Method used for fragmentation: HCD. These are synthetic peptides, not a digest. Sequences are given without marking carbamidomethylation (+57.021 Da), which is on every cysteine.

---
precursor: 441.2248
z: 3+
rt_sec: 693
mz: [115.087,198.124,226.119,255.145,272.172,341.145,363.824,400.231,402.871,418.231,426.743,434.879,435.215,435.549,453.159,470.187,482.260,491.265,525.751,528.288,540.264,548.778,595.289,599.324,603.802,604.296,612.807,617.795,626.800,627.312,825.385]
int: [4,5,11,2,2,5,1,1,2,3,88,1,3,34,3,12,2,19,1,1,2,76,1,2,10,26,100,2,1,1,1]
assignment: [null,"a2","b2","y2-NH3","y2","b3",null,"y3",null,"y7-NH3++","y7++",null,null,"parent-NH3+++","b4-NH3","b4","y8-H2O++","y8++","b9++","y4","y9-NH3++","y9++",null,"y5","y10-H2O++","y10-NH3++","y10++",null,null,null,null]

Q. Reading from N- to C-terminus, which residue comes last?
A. It is arginine (R).

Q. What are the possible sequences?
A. PQDEPRAQQPR
ID confidence: confident

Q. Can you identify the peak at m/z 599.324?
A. The peak at m/z 599.324 is y5: the last 5 residues (AQQPR), charge 1+.

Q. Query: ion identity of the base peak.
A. m/z 612.807 is assigned as y10++, that is, the last 10 residues (QDEPRAQQPR), charge 2+.

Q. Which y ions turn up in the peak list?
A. y2, y3, y4, y5, y7, y8, y9 and y10.

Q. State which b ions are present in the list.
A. b2, b3, b4 and b9.